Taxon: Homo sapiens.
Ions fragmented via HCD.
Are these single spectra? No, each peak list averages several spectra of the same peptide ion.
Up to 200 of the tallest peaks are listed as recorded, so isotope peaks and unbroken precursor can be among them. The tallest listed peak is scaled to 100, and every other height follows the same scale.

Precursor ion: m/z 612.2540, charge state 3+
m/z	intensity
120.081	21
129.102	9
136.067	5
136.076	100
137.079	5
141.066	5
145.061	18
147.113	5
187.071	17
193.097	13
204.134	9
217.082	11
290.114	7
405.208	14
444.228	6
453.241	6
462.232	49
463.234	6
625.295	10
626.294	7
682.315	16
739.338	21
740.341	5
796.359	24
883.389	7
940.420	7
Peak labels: 136.076: Y immonium | 462.232: y6 | 796.359: y10 | 739.338: y9 | 145.061: b2 | 187.071: int(GE) | 682.315: y8 | 405.208: y5 | 625.295: y7 | 204.134: y2 | 129.102: y1-H2O | 940.420: y12 | 883.389: y11 | 290.114: b3-H2O | 626.294: y7 M+1 | 463.234: y6 M+1 | 740.341: y9 M+1 | 137.079: Y immonium M+1 | 147.113: y1
Top candidate: GSYGGGEEASGSGGGYGGGSGK [99%]
Theoretical neutral mass: 1833.7402 Da
Intensity explained: 83%
Stretches of unproven order: G1-S2, Y3-S10, G18-S20